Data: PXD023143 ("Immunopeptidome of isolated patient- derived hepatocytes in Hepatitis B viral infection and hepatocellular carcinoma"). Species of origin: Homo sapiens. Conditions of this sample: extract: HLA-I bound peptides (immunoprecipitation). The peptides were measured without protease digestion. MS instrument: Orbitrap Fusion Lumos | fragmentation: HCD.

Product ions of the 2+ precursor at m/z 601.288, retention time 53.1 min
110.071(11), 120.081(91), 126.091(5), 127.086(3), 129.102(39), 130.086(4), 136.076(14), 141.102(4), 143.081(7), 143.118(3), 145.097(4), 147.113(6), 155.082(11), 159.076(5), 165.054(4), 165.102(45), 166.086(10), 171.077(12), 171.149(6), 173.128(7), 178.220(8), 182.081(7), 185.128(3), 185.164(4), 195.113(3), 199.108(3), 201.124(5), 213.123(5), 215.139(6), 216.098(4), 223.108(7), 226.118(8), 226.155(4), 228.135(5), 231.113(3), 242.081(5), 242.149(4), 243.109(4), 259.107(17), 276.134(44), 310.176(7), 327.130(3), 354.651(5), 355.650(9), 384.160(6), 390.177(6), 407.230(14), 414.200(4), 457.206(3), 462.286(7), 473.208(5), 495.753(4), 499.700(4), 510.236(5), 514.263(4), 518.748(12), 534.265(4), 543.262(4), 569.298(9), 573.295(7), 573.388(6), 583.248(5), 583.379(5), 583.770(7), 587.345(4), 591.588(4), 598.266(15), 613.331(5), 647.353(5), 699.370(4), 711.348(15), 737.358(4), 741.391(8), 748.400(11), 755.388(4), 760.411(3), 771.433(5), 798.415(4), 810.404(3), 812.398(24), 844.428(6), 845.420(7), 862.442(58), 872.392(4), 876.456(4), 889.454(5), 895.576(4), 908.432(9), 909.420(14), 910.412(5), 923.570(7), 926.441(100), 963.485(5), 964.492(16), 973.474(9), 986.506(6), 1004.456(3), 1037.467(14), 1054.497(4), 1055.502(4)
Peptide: FQNTIREM(ox)F
Chance of being right: 99%
Molecular formula: C53H80N14O16S; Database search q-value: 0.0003; Source protein: Dystonin (DST, Q03001); Position in protein: 5176-5184; Protein's organism: Homo sapiens; Order not shown by the fragments: none
Ions assigned:
| m/z | ion |
|---|---|
| 166.086 | y1 |
| 598.266 | y4 |
| 711.348 | y5 |
| 812.398 | y6 |
| 926.441 | y7 |
| 1054.497 | y8 |
| 276.134 | b2 |
| 390.177 | b3 |
| 760.411 | b6 |
| 889.454 | b7 |
| 518.748 | b8++ |
| 534.265 | y4-CH4SO |
| 647.353 | y5-CH4SO |
| 748.400 | y6-CH4SO |
| 862.442 | y7-CH4SO |
| 908.432 | y7-H2O |
| 909.420 | y7-NH3 |
| 1037.467 | y8-NH3 |
| 259.107 | b2-NH3 |
| 510.236 | b8-NH3++ |
| 120.081 | imm F |
| 1055.502 | y8 iso1 |